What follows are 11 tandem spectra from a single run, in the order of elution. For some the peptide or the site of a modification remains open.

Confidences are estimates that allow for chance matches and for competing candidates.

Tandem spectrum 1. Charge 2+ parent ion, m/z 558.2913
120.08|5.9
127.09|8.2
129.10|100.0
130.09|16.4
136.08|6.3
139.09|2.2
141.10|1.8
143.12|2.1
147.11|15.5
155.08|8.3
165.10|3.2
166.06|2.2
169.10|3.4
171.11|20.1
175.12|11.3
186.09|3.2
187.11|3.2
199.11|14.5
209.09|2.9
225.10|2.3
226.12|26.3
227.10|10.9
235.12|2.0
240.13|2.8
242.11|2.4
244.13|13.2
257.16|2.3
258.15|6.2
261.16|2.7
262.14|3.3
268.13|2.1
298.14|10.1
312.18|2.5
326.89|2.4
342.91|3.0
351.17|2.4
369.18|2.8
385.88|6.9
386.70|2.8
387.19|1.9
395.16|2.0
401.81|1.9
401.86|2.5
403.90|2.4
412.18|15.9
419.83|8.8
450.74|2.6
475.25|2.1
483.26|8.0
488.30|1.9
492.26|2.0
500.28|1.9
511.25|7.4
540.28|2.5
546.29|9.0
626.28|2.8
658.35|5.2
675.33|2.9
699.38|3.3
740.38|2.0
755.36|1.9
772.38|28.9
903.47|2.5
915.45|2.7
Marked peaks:
147.11,y1
262.14,y2
475.25,y4
546.29,y5
675.33,y6
772.38,y7
386.70,y7++
450.74,y8++
129.10,y1-H2O
130.09,y1-NH3
244.13,y2-H2O
755.36,y7-NH3
369.18,b7-NH3++
187.11,a2
298.14,PEA internal
412.18,PEAN internal
511.25,PEANV internal
626.28,PEANVD internal
Plausible peptides:
#1 VDKPEANVDK at M+1, 99%

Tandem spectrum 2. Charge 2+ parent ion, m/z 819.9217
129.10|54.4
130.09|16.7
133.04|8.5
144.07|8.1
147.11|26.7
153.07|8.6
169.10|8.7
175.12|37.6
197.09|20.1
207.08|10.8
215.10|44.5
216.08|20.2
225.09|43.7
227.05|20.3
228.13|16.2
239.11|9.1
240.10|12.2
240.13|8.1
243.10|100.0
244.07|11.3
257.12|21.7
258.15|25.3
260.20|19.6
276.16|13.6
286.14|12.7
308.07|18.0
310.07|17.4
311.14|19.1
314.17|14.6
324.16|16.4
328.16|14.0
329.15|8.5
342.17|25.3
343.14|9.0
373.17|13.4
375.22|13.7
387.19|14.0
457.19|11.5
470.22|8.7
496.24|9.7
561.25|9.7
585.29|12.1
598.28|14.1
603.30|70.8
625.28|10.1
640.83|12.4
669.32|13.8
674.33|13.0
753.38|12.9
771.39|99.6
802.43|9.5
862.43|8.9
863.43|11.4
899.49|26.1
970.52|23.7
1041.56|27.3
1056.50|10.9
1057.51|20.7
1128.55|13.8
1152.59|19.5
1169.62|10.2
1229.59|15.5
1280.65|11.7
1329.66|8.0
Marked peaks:
147.11,y1
276.16,y2
603.30,y5
674.33,y6
771.39,y7
899.49,y8
970.52,y9
1041.56,y10
1169.62,y11
243.10,b2
342.17,b3
470.22,b4
598.28,b5
669.32,b6
129.10,y1-H2O
130.09,y1-NH3
258.15,y2-H2O
387.19,y3-H2O
585.29,y5-H2O
753.38,y7-H2O
1152.59,y11-NH3
1280.65,y12-NH3
640.83,y12-NH3++
225.09,b2-H2O
324.16,b3-H2O
144.07,a1
215.10,a2
314.17,a3
169.10,PA internal
228.13,VQ internal
257.12,QQ internal
457.19,PTEE internal
496.24,PAPTE internal
Plausible peptides:
#1 [Acetyl]-EAVQQAAKPAPTEEK, 85%

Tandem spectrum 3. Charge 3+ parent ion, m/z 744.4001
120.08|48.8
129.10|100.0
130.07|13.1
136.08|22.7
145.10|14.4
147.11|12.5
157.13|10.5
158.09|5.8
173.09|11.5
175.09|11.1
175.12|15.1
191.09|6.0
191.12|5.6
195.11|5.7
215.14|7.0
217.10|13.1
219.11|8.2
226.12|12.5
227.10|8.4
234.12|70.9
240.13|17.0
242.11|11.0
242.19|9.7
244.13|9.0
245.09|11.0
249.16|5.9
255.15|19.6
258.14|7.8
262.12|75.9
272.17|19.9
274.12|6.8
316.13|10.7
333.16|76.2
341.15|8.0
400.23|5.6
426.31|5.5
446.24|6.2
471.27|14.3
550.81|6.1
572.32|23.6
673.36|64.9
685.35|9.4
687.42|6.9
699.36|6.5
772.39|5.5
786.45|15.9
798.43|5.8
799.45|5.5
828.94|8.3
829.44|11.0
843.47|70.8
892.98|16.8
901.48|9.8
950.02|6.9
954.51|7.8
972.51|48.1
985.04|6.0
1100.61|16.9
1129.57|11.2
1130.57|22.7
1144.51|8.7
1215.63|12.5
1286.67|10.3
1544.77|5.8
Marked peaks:
175.12,y1
272.17,y2
400.23,y3
471.27,y4
572.32,y5
673.36,y6
786.45,y7
843.47,y8
972.51,y9
1100.61,y10
550.81,y10++
1215.63,y11
1286.67,y12
772.39,y14++
828.94,y15++
892.98,y16++
985.04,y18++
262.12,b2
333.16,b3
446.24,b4
687.42,b6
158.09,y1-NH3
255.15,y2-NH3
954.51,y9-H2O
699.36,y13-NH3++
245.09,b2-NH3
316.13,b3-NH3
685.35,b12-H2O++
234.12,a2
145.10,TA-CO internal
173.09,TA internal
191.12,FA-CO internal
215.14,IT internal
219.11,FA internal
226.12,QP internal
240.13,KE-H2O internal
242.19,IK internal
244.13,DK internal
258.14,KE internal
426.31,AIKL internal
120.08,immonium F
829.44,y15++ 13C
Plausible peptides:
#1 NFAIKLEQADKEGITTAQPR at M+1, 99%

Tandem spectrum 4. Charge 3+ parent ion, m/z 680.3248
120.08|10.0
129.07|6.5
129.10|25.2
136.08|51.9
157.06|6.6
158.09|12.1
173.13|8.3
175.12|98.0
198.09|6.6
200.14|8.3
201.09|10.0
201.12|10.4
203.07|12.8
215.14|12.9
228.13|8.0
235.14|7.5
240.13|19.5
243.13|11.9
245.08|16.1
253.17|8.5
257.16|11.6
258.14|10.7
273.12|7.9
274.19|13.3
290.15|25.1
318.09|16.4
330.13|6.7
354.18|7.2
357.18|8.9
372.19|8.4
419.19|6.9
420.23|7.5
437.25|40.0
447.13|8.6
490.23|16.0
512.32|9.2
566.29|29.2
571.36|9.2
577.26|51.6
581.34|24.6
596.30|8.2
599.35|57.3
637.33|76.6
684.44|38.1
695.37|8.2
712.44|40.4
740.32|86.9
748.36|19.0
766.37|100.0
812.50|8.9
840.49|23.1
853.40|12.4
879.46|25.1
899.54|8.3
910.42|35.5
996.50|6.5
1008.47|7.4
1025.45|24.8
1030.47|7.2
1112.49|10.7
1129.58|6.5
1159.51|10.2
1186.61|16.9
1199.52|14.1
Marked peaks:
175.12,y1
274.19,y2
437.25,y3
566.29,y4
637.33,y5
766.37,y6
879.46,y7
258.14,b2
372.19,b3
1030.47,b9
1159.51,b10
158.09,y1-NH3
257.16,y2-NH3
420.23,y3-NH3
748.36,y6-H2O
240.13,b2-H2O
354.18,b3-H2O
596.30,b5-H2O
695.37,b6-H2O
200.14,NI-CO internal
201.09,EA internal
203.07,SD internal
215.14,IE-CO internal
228.13,NI internal
243.13,IE internal
245.08,DE internal
318.09,SDD internal
330.13,EAE internal
357.18,NIE internal
447.13,SDDE internal
136.08,immonium Y
Plausible peptides:
#1 EKNIEVSDDEIEAEYVR at M+1, 99%

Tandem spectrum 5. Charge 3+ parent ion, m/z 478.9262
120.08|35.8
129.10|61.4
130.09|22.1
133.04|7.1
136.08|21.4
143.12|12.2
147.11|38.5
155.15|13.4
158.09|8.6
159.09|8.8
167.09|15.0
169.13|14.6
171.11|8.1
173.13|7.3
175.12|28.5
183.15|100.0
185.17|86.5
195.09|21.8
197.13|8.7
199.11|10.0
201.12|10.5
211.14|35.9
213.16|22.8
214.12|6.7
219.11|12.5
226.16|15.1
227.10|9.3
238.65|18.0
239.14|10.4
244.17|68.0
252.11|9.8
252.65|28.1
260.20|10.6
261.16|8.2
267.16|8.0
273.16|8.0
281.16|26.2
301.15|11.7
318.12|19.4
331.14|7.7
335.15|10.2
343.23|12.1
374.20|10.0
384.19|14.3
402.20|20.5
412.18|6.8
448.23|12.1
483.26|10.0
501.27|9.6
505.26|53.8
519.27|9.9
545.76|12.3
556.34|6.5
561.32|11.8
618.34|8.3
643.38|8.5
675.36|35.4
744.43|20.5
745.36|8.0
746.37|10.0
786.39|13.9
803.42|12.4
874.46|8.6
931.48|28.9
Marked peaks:
175.12,y1
335.15,y2
448.23,y3
505.26,y4
618.34,y5
675.36,y6
803.42,y7
874.46,y8
931.48,y9
211.14,b2
252.65,b5++
561.32,b6
281.16,b6++
158.09,y1-NH3
318.12,y2-NH3
786.39,y7-NH3
183.15,a2
252.11,GHG internal
331.14,GLC[Carbamidomethyl] internal
133.04,immonium C(cam)
Plausible peptides:
#1 [Delta:H(2)C(2)]-IAVGHGAQGIGLC[Carbamidomethyl]R, 90%

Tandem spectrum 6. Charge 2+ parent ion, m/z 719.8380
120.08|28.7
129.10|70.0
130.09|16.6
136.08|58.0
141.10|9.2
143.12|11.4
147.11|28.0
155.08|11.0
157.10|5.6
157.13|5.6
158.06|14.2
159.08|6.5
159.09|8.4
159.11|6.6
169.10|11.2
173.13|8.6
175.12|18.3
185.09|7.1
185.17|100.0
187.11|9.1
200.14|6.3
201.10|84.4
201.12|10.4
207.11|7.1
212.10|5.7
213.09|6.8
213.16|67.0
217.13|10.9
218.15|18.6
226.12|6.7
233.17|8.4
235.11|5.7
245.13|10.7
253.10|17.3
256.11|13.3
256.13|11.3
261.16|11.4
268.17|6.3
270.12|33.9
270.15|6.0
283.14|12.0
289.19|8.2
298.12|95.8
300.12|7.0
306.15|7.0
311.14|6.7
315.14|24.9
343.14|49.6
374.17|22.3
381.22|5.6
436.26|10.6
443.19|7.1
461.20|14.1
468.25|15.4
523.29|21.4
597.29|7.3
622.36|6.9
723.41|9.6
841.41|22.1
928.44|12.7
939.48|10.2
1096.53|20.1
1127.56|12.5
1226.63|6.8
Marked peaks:
147.11,y1
218.15,y2
381.22,y3
468.25,y4
597.29,y5
841.41,y7
928.44,y8
1096.53,y10
343.14,b2
129.10,y1-H2O
130.09,y1-NH3
200.14,y2-H2O
201.12,y2-NH3
201.10,a1
315.14,a2
256.13,PAS internal
374.17,PFE internal
461.20,SPFE internal
120.08,immonium F
136.08,immonium Y
159.09,immonium W
Plausible peptides:
#1 [Acetyl]-WNPASPFESYAK, 90%

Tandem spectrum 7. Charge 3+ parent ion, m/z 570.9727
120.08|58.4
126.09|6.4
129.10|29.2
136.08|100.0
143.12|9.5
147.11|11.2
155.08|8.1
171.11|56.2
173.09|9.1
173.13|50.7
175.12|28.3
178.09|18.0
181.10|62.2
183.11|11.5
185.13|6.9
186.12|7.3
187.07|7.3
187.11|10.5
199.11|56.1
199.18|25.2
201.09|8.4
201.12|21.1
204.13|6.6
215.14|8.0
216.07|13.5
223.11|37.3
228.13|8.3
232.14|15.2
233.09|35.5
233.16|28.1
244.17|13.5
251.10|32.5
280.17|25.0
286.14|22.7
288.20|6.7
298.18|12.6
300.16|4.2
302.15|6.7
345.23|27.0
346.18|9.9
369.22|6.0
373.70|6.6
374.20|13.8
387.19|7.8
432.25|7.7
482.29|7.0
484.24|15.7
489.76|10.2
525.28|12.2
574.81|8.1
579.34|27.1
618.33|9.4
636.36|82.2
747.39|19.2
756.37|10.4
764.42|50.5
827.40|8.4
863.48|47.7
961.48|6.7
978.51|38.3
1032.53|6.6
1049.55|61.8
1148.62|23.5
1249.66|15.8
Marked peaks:
175.12,y1
288.20,y2
345.23,y3
482.29,y4
579.34,y5
636.36,y6
764.42,y7
863.48,y8
432.25,y8++
978.51,y9
489.76,y9++
1049.55,y10
525.28,y10++
1148.62,y11
574.81,y11++
1249.66,y12
251.10,b2
747.39,y7-NH3
374.20,y7-NH3++
1032.53,y10-NH3
233.09,b2-H2O
346.18,b3-H2O
223.11,a2
143.12,VA-CO internal
155.08,GP internal
171.11,VA internal
173.13,SL-CO internal
181.10,PT-H2O internal
183.11,SL-H2O internal
187.07,AD internal
199.11,PT internal
201.12,SL internal
228.13,VQ internal
280.17,SLP-H2O internal
286.14,VAD internal
298.18,SLP internal
369.22,PTVA internal
387.19,TVAD internal
484.24,PTVAD internal
136.08,immonium Y
Plausible peptides:
#1 YSLPTVADVQGPHGLR at M+1, 99%

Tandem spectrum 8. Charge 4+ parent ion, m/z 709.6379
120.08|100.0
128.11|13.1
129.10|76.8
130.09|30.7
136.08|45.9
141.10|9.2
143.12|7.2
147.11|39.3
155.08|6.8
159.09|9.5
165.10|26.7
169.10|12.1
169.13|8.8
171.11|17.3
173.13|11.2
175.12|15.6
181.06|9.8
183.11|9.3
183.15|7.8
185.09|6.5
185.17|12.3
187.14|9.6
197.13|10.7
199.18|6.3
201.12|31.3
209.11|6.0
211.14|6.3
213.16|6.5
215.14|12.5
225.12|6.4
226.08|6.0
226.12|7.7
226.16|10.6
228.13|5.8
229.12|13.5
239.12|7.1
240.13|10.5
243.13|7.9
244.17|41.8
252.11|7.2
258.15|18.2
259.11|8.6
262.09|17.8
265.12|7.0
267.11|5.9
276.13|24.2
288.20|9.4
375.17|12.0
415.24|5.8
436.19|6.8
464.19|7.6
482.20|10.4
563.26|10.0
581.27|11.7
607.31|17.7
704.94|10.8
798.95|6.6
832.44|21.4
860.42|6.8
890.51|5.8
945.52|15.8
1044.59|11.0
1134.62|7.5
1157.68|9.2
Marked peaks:
147.11,y1
798.95,y13++
482.20,b4
581.27,b5
129.10,y1-H2O
130.09,y1-NH3
258.15,y2-H2O
226.08,b2-H2O
464.19,b4-H2O
563.26,b5-H2O
136.08,immonium Y
Plausible peptides:
#1 ENTHVITTVLEHNSVLRPLYQLEK at M+2, 60%

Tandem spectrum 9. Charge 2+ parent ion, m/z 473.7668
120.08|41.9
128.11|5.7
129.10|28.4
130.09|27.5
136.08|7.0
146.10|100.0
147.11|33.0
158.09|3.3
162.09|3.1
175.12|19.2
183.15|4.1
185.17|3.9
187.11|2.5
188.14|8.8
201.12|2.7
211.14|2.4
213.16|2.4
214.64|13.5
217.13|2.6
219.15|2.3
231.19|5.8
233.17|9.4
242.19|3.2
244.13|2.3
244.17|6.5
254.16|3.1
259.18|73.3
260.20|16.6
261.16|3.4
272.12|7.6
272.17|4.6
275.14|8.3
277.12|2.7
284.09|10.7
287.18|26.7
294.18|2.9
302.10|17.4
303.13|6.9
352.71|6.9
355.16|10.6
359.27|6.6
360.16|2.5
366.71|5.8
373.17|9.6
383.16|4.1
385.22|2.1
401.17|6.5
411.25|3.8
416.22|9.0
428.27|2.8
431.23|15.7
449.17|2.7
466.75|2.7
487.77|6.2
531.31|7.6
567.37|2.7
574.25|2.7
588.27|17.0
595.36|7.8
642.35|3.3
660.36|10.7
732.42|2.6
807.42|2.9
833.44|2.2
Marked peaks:
147.11,y1
260.20,y2
359.27,y3
531.31,y5
660.36,y6
807.42,y7
287.18,b2
416.22,b3
588.27,b5
129.10,y1-H2O
130.09,y1-NH3
242.19,y2-H2O
642.35,y6-H2O
259.18,a2
185.17,VL-CO internal
213.16,VL internal
272.12,GDV internal
277.12,FE internal
284.09,EGD-H2O internal
302.10,EGD internal
401.17,EGDV internal
449.17,FEGD internal
120.08,immonium F
Plausible peptides:
#1 [Delta:H(2)C(2)]-IFEGDVLK, 90%

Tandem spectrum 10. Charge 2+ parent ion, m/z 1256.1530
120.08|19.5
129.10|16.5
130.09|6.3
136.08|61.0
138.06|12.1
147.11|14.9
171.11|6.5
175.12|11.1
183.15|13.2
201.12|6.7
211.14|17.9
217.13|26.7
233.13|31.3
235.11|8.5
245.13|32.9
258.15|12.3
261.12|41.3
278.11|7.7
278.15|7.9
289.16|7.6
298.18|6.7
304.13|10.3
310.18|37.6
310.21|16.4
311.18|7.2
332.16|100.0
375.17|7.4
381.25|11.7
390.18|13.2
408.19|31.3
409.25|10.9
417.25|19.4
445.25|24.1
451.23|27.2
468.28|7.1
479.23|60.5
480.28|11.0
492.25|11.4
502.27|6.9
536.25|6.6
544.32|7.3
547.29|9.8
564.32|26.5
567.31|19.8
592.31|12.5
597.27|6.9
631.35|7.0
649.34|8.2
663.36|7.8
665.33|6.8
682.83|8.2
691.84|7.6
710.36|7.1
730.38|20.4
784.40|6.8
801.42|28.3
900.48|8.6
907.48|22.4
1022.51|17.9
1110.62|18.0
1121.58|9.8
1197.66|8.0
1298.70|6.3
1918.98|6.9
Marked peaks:
147.11,y1
310.18,y2
409.25,y3
480.28,y4
567.31,y5
730.38,y6
801.42,y7
900.48,y8
1110.62,y10
1197.66,y11
1298.70,y12
1918.98,y18
245.13,b2
408.19,b3
479.23,b4
592.31,b5
649.34,b6
129.10,y1-H2O
130.09,y1-NH3
390.18,b3-H2O
217.13,a2
451.23,a4
564.32,a5
171.11,IG internal
183.15,PL-CO internal
211.14,PL internal
233.13,PY-CO internal
235.11,YA internal
258.15,SAV internal
261.12,PY internal
278.11,GYG internal
298.18,SPL internal
310.21,PLV internal
332.16,PYA internal
381.25,PLVA internal
445.25,PYAI internal
502.27,PYAIG internal
544.32,PLVAY internal
631.35,PLVAYS internal
665.33,PYAIGY internal
120.08,immonium F
136.08,immonium Y
Plausible peptides:
#1 FPYAIGYGLTETSPLVAYSAVYK at M+1, 99%

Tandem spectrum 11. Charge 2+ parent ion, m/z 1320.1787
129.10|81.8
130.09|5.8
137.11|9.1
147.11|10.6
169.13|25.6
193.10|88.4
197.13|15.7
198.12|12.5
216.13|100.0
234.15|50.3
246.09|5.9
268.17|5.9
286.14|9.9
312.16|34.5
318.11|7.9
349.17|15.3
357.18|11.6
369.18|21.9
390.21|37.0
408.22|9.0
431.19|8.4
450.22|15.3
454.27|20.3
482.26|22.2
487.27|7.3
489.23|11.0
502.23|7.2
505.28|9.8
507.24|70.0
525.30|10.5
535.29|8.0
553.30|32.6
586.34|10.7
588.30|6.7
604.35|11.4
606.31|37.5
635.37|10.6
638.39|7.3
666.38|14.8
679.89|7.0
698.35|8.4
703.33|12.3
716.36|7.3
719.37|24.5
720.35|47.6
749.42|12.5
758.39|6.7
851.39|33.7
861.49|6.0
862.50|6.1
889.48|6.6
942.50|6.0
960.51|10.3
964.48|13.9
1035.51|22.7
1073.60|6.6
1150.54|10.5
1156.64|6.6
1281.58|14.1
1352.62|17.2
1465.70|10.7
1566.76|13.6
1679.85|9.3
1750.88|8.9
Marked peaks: nothing assigned
Plausible peptides: unidentified

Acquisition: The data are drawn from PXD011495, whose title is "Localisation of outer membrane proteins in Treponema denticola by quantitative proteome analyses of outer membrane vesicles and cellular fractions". This sample is of Treponema denticola ATCC 35405 origin. Enzyme used for proteolysis: trypsin. Which instrument and fragmentation? Q Exactive and HCD.